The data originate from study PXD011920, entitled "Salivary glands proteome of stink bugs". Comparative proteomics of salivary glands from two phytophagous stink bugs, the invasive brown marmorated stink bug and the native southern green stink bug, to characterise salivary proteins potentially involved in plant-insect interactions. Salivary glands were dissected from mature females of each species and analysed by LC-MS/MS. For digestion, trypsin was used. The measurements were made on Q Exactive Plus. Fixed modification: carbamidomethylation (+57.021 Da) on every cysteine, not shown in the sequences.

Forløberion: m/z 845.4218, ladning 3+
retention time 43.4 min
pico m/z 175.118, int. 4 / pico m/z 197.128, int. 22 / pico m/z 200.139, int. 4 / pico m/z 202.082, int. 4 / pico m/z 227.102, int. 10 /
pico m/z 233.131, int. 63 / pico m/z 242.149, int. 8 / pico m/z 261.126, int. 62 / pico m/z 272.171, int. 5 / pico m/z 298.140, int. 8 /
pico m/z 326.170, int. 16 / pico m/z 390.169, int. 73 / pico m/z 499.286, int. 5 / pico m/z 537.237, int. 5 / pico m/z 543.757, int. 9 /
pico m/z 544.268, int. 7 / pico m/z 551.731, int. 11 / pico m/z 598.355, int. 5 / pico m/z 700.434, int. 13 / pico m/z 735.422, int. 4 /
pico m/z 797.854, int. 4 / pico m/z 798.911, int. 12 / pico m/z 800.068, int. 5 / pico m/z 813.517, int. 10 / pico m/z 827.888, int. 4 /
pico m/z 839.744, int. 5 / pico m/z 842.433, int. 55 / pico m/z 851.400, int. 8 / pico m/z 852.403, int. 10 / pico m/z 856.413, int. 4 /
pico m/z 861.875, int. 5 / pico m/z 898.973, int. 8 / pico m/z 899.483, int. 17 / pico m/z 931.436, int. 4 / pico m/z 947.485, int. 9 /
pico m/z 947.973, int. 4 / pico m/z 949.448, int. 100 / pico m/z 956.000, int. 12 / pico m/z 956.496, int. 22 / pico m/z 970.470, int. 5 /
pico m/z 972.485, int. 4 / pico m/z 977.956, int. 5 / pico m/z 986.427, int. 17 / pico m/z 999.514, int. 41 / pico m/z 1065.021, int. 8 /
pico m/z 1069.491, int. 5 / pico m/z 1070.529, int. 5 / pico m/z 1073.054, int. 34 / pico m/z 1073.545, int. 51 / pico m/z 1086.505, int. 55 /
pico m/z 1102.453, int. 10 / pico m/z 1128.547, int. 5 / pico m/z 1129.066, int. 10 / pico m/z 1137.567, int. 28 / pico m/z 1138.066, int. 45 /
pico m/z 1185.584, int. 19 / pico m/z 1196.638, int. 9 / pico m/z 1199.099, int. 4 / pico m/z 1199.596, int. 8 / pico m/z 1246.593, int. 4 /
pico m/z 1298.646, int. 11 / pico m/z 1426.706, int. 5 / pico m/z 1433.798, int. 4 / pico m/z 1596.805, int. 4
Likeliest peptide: M[Oxidation]LEFSNISGLQLVHPTNQNYGR, probability 99%
Modified residues: oxidation on M1 | Elemental formula: C110H172N32O35S | Calculated monoisotopic mass: 2533.2384 Da | Mass error: +2.1 ppm | Intensity explained: 77% | Bond coverage: 15 of 21 | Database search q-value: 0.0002 | Precursor neutral mass: 2533.244 Da
Peak labels: 175.118 = y1, 197.128 = b2-CH4SO, 202.082 = internal SN, 233.131 = a2, 242.149 = internal LQ, 261.126 = b2, 326.170 = b3-CH4SO, 390.169 = b3, 537.237 = b4, 543.757 = y9^2+, 798.911 = y14^2+, 839.744 = prec-NH3^3+, 842.433 = y15^2+, 851.400 = b7, 852.403 = y7, 898.973 = y16^2+, 899.483 = y16^2+ M+1, 931.436 = y8-H2O, 947.485 = y17-NH3^2+, 949.448 = y8, 956.000 = y17^2+, 956.496 = y17^2+ M+1, 999.514 = y18^2+, 1069.491 = y9-NH3, 1070.529 = b19^2+, 1073.054 = y19^2+, 1086.505 = y9, 1128.547 = y20-H2O^2+, 1129.066 = y20-NH3^2+, 1137.567 = y20^2+, 1138.066 = y20^2+ M+1, 1185.584 = y10, 1298.646 = y11, 1426.706 = y12, 1596.805 = y14